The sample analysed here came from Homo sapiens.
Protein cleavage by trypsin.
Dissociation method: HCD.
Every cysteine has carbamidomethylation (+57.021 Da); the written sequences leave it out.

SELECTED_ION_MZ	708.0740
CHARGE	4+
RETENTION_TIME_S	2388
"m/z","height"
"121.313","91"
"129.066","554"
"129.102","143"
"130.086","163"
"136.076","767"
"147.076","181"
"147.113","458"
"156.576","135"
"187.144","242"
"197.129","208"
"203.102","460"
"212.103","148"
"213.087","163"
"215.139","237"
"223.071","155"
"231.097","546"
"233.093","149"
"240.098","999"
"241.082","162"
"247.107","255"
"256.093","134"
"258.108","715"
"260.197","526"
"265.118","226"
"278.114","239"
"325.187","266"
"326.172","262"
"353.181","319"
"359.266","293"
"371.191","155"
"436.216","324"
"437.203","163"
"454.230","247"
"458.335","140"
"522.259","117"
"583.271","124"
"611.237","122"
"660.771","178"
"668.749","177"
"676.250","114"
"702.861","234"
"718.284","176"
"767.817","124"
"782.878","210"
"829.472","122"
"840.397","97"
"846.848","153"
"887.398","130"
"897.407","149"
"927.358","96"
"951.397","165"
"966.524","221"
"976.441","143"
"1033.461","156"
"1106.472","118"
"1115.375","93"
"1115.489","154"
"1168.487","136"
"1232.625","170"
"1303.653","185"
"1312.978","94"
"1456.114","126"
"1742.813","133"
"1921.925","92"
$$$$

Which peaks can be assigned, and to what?
147.113 [y1] | 260.197 [y2] | 359.266 [y3] | 458.335 [y4] | 829.472 [y7] | 966.524 [y8] | 1232.625 [y10] | 1303.653 [y11] | 702.861 [y12 2+] | 782.878 [y13 2+] | 522.259 [y13 3+] | 897.407 [y15 2+] | 976.441 [y17 2+] | 1033.461 [y18 2+] | 258.108 [b2] | 371.191 [b3] | 129.102 [y1-H2O] | 130.086 [y1-NH3] | 1106.472 [y19-NH3 2+] | 240.098 [b2-H2O] | 241.082 [b2-NH3] | 353.181 [b3-H2O] | 454.230 [b4-H2O] | 583.271 [b5-H2O] | 187.144 [int(LT-CO)] | 197.129 [int(LT-H2O)] | 203.102 [int(TE-CO)] | 213.087 [int(TE-H2O)] | 215.139 [int(LT)] | 231.097 [int(TE)] | 278.114 [int(YN)] | 136.076 [immonium Y]

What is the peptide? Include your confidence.
EQLTEYNGTDNCTAHEHNQEVVLK
Assignment confidence: confident

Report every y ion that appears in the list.
y1, y2, y3, y4, y7, y8, y10, y11, y12, y13, y15, y17 and y18.